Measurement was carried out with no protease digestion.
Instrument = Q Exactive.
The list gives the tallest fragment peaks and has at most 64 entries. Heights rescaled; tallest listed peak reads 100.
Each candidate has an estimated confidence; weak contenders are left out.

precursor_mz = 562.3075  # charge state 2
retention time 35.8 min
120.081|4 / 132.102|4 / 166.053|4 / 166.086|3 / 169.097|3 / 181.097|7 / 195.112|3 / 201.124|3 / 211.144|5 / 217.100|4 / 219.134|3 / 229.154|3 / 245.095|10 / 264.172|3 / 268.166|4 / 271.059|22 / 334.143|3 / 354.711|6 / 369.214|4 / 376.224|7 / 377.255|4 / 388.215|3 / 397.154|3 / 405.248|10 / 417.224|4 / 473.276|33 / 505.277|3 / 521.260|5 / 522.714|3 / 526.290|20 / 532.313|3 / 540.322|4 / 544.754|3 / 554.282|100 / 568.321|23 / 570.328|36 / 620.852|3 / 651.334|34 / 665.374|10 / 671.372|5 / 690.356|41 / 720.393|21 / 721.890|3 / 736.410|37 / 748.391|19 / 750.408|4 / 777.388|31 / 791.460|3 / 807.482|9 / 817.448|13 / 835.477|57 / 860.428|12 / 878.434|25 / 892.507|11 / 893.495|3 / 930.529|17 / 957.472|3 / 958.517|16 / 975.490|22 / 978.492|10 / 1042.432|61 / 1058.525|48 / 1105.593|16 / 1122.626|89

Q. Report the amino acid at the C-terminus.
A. Phenylalanine, symbol F.

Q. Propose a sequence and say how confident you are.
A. RPYHPPPLF
Est. probability: 0.99

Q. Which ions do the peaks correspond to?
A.
* 120.081 = immonium F
* 166.086 = y1
* 376.224 = y3
* 405.248 = int(PPPL)
* 417.224 = b3
* 473.276 = y4
* 526.290 = a4
* 554.282 = b4
* 570.328 = y5
* 651.334 = b5
* 720.393 = a6
* 748.391 = b6
* 930.529 = a8
* 958.517 = b8

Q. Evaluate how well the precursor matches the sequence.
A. Calculated m/z: 562.3060; error: +2.7 ppm.

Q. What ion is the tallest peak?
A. At m/z 554.282 the ion is b4, which denotes the first 4 residues (RPYH), charge 1+.

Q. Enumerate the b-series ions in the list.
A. b3, b4, b5, b6 and b8.